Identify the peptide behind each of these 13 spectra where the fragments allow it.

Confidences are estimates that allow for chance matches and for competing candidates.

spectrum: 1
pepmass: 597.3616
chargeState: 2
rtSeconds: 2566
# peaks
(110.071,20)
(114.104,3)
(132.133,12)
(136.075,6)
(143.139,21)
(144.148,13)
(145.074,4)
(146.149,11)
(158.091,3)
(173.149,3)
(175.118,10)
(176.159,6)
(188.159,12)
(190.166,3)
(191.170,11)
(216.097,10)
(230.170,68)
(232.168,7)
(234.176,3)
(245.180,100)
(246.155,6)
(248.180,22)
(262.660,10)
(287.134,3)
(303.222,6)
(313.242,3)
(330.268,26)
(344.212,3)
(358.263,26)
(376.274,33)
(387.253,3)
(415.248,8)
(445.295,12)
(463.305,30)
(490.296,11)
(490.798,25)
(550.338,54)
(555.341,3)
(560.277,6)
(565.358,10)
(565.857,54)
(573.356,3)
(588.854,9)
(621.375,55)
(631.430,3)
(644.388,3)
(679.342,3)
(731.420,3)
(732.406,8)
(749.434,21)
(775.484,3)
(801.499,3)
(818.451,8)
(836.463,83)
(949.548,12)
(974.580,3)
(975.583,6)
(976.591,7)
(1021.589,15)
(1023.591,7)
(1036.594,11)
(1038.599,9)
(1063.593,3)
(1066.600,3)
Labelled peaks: [(230.17, "whole tag"), (358.26, "y1-H2O"), (376.27, "y1"), (445.30, "y2-H2O"), (463.31, "y2"), (550.34, "y3"), (555.34, "b3-H2O"), (573.36, "b3"), (588.85, "p-NH3++"), (621.38, "y4"), (644.39, "b4"), (731.42, "b5"), (818.45, "b6")]
Best match: (tmt)-LETASSK(tmt) - 25%; alternatively other - 75%

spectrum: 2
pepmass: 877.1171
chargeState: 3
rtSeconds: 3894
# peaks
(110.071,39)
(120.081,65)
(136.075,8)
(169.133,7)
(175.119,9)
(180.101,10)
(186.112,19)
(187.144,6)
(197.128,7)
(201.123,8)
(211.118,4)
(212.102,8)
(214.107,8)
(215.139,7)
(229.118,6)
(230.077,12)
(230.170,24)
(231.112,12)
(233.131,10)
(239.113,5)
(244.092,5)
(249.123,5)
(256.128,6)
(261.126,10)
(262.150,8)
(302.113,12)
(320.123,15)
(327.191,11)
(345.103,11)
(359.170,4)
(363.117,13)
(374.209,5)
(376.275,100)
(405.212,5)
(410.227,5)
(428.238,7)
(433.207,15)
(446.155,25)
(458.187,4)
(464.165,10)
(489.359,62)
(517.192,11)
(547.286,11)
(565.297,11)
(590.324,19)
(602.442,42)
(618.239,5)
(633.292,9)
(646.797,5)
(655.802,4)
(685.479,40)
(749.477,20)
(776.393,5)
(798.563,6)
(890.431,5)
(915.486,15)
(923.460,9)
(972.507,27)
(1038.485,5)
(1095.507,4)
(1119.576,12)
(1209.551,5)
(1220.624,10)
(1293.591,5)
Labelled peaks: none
Best match: no confident match

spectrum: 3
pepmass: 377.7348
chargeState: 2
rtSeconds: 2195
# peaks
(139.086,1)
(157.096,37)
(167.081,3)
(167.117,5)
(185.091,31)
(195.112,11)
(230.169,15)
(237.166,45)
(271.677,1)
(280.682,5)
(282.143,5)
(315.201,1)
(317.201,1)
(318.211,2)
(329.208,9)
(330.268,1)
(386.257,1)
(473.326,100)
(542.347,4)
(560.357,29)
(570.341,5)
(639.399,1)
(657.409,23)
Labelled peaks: none
Best match: unassigned

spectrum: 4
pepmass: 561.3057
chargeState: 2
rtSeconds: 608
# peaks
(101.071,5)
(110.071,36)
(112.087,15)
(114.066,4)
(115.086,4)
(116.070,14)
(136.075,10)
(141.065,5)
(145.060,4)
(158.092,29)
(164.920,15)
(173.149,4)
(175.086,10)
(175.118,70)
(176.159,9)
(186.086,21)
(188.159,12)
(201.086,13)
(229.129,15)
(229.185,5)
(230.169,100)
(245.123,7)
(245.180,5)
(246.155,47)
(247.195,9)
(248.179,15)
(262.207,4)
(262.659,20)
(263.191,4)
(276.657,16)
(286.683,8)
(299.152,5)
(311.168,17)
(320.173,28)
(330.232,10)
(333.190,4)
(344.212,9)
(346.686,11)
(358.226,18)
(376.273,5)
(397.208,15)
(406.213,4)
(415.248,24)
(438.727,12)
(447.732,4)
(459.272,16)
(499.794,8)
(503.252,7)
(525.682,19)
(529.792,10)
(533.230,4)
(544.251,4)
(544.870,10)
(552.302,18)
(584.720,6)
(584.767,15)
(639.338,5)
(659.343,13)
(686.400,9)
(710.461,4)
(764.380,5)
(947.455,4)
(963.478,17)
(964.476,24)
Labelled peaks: [(101.07, "immonium Q"), (112.09, "immonium R-NH3"), (158.09, "y1-NH3"), (175.12, "y1"), (230.17, "whole tag"), (245.12, "y2-NH3"), (330.23, "a1"), (358.23, "b1"), (459.27, "b2"), (533.23, "y5-NH3"), (552.30, "p-H2O++"), (686.40, "b4"), (764.38, "y7")]
Best match: (tmt)-QTLNSSSR - 60%; alternatively other - 40%

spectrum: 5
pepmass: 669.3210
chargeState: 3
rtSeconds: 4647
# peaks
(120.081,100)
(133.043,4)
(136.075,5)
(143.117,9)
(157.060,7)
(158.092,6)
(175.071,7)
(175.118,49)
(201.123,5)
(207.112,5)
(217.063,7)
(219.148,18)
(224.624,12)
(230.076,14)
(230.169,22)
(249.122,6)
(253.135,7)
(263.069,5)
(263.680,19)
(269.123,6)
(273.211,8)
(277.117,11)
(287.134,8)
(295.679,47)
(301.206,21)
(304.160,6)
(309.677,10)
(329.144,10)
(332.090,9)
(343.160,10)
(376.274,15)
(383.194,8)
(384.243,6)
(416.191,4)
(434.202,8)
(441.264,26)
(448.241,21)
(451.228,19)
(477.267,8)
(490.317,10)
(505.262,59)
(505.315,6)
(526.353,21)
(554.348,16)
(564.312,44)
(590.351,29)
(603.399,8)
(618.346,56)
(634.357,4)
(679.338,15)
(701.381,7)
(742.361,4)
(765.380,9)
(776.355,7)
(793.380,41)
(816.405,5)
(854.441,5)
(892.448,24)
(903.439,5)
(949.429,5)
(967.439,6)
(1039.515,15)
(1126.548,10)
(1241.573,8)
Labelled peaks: none
Best match: unknown

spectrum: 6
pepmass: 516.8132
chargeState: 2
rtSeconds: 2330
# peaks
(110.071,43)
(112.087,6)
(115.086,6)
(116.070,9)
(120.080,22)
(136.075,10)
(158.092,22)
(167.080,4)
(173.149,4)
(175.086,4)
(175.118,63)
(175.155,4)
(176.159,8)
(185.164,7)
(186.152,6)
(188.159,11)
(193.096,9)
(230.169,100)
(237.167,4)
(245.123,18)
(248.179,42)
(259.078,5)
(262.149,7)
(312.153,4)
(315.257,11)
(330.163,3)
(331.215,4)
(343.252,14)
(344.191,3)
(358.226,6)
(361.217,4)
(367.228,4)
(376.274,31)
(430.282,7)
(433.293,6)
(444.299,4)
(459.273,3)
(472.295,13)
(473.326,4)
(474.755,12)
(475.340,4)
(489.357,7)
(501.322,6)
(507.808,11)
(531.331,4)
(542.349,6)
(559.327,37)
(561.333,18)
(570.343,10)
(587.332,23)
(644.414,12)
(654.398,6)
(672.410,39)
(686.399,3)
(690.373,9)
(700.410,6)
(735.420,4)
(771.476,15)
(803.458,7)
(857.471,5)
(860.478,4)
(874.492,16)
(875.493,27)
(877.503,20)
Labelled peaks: [(112.09, "immonium R-NH3"), (158.09, "y1-NH3"), (175.12, "y1"), (230.17, "whole tag"), (245.12, "y2-NH3"), (262.15, "y2"), (312.15, "int. ESL-H2O"), (315.26, "a1"), (330.16, "int. ESL"), (343.25, "b1"), (344.19, "y3-NH3"), (361.22, "y3"), (444.30, "a2"), (472.30, "b2"), (507.81, "p-H2O++"), (531.33, "a3"), (559.33, "b3"), (561.33, "y5"), (644.41, "a4"), (654.40, "b4-H2O"), (672.41, "b4"), (690.37, "y6"), (771.48, "b5")]
Best match: (tmt)-LESLVSR - 90%
Explained intensity: 50%; Cleavages seen: 6 of 6

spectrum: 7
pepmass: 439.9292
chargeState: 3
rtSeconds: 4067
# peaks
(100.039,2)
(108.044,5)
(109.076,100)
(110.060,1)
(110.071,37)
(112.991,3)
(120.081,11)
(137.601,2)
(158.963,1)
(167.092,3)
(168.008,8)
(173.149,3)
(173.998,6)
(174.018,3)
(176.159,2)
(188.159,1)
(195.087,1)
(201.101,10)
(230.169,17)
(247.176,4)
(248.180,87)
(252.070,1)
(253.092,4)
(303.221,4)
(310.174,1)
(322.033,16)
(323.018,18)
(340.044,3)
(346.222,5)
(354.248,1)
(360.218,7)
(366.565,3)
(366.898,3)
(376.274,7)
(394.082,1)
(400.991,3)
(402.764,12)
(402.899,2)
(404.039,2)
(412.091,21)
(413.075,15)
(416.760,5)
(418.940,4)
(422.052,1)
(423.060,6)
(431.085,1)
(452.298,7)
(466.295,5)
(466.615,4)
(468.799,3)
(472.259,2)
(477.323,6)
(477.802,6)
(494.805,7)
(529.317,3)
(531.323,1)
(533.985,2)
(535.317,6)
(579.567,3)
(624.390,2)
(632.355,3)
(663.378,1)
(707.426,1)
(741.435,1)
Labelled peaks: none
Best match: none found

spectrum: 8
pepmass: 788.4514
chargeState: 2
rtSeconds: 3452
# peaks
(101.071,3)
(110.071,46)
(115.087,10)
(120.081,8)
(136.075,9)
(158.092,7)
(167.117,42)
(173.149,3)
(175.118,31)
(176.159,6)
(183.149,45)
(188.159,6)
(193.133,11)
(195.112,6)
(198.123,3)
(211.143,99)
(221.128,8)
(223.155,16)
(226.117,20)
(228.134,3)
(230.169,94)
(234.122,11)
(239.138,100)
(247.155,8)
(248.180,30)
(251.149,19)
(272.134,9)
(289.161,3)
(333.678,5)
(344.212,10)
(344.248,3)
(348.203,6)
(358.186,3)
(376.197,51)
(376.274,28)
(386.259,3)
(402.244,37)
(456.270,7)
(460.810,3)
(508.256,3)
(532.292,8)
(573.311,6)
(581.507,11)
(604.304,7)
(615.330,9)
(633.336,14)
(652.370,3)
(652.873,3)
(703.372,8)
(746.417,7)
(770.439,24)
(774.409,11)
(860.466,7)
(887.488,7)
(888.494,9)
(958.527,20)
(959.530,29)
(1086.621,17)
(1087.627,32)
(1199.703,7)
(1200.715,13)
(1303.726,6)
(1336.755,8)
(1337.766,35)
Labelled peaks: none
Best match: no reliable match

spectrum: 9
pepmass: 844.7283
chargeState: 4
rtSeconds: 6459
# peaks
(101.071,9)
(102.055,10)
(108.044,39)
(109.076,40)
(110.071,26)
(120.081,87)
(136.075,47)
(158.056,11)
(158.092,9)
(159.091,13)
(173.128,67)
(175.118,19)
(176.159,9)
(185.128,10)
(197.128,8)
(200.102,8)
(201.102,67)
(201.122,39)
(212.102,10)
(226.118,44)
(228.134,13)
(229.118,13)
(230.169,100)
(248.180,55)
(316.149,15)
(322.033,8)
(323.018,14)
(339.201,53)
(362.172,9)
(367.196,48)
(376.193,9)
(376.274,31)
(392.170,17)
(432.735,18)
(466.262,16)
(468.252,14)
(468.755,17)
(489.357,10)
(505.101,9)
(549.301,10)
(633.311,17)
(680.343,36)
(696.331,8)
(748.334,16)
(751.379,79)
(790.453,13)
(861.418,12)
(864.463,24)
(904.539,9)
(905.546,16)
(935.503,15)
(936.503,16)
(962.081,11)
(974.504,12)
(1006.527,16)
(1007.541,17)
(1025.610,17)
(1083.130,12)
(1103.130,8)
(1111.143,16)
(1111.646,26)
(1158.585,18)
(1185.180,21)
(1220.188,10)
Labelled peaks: none
Best match: unknown

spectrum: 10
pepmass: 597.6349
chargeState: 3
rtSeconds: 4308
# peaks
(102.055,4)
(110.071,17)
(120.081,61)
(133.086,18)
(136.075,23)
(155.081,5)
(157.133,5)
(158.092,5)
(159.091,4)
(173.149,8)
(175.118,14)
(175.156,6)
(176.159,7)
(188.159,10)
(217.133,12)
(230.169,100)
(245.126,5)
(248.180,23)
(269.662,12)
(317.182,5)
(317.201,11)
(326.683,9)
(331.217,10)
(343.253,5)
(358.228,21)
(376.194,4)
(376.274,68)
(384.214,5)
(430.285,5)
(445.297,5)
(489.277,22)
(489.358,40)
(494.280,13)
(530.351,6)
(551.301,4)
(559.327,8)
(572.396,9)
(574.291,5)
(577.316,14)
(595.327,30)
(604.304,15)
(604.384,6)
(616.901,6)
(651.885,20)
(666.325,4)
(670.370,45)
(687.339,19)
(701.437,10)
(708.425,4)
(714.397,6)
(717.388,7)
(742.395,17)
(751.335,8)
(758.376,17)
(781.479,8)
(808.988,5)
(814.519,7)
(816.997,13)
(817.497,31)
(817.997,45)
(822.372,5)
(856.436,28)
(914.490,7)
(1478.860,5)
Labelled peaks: [(120.08, "immonium F"), (136.08, "immonium Y"), (158.09, "y1-NH3"), (175.12, "y1"), (230.17, "whole tag"), (245.13, "y2-NH3"), (331.22, "b1"), (376.19, "y3"), (489.28, "y4"), (494.28, "b2"), (577.32, "b3-H2O"), (595.33, "b3"), (604.30, "y5"), (687.34, "y6-CH4SO"), (714.40, "a4"), (742.40, "b4"), (751.34, "y6"), (758.38, "y7-CH4SO"), (822.37, "y7"), (856.44, "b5")]
Best match: (tmt)-TYTFNLAM(ox)DLNSR - 99%
Explained intensity: 43%; Cleavages seen: 11 of 12

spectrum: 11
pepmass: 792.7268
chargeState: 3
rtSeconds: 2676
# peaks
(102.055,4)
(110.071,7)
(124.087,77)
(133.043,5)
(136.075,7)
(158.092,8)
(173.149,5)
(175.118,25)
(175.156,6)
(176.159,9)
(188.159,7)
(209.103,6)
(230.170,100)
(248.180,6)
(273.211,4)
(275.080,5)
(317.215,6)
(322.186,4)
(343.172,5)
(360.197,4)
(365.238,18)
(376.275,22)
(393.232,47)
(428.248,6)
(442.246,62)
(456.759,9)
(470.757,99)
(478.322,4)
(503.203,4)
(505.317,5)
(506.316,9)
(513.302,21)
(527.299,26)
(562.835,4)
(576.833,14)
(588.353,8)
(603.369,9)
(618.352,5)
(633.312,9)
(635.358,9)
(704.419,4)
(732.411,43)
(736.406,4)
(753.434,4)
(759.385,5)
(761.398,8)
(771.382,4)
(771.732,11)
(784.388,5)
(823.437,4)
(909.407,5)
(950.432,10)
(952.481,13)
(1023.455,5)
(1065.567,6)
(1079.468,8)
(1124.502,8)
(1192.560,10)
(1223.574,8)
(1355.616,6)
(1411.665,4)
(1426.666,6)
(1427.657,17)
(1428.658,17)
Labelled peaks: none
Best match: unassigned

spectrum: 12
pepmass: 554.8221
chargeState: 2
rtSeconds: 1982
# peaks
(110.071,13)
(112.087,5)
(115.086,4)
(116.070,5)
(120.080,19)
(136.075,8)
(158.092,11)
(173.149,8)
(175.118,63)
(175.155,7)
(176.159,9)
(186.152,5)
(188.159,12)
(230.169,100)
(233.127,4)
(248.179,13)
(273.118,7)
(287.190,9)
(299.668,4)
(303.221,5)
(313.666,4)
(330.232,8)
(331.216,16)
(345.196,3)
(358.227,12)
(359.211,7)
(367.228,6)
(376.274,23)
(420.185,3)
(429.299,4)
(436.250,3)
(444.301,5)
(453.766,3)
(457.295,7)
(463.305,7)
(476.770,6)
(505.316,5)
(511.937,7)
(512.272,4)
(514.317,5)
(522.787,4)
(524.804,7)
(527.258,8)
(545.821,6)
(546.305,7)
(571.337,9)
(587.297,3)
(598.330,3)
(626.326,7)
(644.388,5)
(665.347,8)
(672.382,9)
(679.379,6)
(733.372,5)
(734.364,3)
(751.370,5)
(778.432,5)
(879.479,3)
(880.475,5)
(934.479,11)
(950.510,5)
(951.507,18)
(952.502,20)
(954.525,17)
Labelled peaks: [(112.09, "immonium R-NH3"), (136.08, "immonium Y"), (158.09, "y1-NH3"), (175.12, "y1"), (230.17, "whole tag"), (330.23, "a1"), (331.22, "y2"), (358.23, "b1"), (444.30, "y3"), (545.82, "p-H2O++"), (546.31, "p-NH3++"), (665.35, "b4"), (778.43, "b5")]
Best match: (tmt)-QSGYIRR - 35%; alternatively other - 65%

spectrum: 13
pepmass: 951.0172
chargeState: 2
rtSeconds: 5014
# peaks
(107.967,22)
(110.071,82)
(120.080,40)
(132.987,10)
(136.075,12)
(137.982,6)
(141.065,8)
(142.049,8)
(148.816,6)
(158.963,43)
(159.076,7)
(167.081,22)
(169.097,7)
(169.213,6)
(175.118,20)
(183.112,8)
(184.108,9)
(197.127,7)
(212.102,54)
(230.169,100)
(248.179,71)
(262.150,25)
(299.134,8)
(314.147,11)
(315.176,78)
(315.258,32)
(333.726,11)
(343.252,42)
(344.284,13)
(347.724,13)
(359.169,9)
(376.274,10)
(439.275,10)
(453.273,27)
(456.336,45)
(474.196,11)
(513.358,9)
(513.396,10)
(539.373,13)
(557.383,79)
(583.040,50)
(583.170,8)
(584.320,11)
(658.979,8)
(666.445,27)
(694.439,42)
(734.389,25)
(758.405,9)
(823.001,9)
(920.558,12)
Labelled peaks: none
Best match: not identified

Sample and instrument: Species of origin: Mus musculus. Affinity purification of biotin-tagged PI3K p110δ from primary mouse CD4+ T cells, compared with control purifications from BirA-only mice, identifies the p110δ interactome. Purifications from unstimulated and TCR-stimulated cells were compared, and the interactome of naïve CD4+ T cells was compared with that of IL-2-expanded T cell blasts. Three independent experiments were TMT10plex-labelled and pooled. Experimental condition: material: CD4+ T cell blasts; extract: streptavidin affinity purification; mixed: p110δ-AviTag vs control pull-down, unstimulated vs TCR-stimulated. Digestion protease: trypsin. Which instrument and fragmentation? Q Exactive Plus and HCD.